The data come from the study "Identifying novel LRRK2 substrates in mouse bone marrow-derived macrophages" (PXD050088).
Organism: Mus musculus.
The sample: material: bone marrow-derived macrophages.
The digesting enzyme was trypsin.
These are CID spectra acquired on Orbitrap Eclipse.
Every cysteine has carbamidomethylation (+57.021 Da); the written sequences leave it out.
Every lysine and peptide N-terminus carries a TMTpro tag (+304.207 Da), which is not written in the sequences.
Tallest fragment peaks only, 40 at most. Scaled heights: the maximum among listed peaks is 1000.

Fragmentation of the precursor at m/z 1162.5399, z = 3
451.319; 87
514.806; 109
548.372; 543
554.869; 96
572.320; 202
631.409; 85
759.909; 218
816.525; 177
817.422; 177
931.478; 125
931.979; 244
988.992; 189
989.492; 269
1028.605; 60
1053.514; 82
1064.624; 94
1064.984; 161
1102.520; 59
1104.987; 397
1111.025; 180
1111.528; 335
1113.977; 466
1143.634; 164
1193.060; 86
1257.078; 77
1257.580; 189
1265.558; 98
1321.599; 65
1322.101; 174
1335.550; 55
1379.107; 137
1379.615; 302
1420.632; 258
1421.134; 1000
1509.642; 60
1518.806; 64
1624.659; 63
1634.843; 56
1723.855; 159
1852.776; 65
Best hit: RIIEPDDFLDDLDDEDYEEDT[Phospho]PK, firm, 99%
PTMs: phosphorylation on T21 | Error: +1.0 ppm | Intensity explained: 65% | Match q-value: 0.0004 | From protein: Zinc finger protein ubi-d4 (Dpf2, Q61103) | Location: 156-178 | Protein's organism: Mus musculus | Order not shown by the fragments: R1-E4, P5-D6, F8-D10, L12-D13, Y17-E18
Peaks accounted for:
* 451.319 = y1
* 514.806 = b6^2
* 548.372 = y2
* 572.320 = b7^2
* 631.409 = y3-H3PO4
* 759.909 = b10^2
* 816.525 = b4
* 817.422 = b11^2
* 931.478 = b13^2
* 931.979 = b13^2 iso1
* 988.992 = b14^2
* 989.492 = b14^2 iso1
* 1028.605 = b6
* 1053.514 = b15^2
* 1111.025 = b16^2
* 1111.528 = b16^2 iso1
* 1143.634 = b7
* 1257.078 = b18^2
* 1257.580 = b18^2 iso1
* 1265.558 = y7
* 1321.599 = b19^2
* 1322.101 = b19^2 iso1
* 1335.550 = y19^2
* 1379.107 = b20^2
* 1379.615 = b20^2 iso1
* 1420.632 = b21-H3PO4^2
* 1509.642 = y9
* 1518.806 = b10
* 1624.659 = y10
* 1852.776 = y12